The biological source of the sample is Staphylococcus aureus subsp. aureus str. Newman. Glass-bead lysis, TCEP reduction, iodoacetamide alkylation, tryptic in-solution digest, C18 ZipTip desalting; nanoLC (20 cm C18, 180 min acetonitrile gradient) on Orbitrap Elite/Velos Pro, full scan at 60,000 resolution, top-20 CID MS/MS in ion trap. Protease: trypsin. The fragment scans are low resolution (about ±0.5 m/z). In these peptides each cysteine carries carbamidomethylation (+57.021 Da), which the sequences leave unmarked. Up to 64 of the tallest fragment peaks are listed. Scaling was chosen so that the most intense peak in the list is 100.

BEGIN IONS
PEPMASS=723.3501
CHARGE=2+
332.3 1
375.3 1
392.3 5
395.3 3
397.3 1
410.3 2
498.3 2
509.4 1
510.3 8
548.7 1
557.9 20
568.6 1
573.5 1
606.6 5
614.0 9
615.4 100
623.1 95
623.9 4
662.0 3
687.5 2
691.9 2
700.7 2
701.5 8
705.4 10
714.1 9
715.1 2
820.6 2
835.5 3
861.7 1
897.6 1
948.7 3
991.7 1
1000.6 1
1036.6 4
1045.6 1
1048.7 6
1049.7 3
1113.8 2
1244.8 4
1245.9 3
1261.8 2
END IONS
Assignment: TDDR(+10.01)IDFYPQR(+10.01)
Assignment confidence: very strong
Share of listed intensity explained: 48%; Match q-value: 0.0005; Protein match: Valine--tRNA ligase (valS, A6QHJ8); Protein's organism: Staphylococcus aureus; Observed mass: 1444.686 Da
Peak annotations: y9++ 615.4, y8++ 557.9, precursor-H2O++ 714.1, y9-H2O++ 606.6, y3-H2O+ 392.3, b10-NH3+ 1244.8, b8+ 1036.6, y6+ 835.5, b10-NH3+ M+1 1245.9, y7+ 948.7, y3+ 410.3, y4+ 573.5